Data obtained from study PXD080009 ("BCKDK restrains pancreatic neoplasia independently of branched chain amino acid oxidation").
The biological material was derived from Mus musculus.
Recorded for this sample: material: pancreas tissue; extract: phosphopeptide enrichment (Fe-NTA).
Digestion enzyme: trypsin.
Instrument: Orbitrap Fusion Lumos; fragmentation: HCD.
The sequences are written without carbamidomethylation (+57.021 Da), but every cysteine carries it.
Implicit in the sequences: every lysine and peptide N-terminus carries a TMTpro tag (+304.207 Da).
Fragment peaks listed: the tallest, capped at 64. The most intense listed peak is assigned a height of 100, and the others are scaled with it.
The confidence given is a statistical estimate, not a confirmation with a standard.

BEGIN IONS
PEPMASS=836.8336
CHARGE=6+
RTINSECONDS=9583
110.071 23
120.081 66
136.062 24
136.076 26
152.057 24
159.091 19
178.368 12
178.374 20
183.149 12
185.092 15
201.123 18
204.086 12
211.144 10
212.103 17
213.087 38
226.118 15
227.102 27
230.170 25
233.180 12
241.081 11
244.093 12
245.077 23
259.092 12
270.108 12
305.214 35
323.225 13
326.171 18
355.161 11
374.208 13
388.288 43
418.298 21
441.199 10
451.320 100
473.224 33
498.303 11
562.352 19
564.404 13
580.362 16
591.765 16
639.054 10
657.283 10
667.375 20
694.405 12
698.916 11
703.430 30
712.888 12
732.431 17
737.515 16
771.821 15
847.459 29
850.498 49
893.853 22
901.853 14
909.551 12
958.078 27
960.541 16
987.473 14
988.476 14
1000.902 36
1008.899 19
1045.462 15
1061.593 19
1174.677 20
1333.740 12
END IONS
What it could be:
* FSEMMDHMGGDEDVDLPEVDGADDDS(+79.97)QDS(+79.97)DDEKM(+15.99)PDLE as its M+1 isotope | tentative, 40%
* FSEMMDHMGGDEDVDLP(+15.99)EVDGADDDS(+79.97)QDS(+79.97)DDEKMPDLE as its M+1 isotope | doubtful, 20%
Observed mass: 5014.958 Da (M+1 peak)
Ions assigned (top candidate): 473.224 = y4, 1045.462 = b6, 591.765 = b7(2+), 657.283 = b8(2+), 771.821 = b11(2+), 893.853 = b13(2+), 1000.902 = b15(2+), 110.071 = imm(H), 120.081 = imm(F), 305.214 = cleaved tag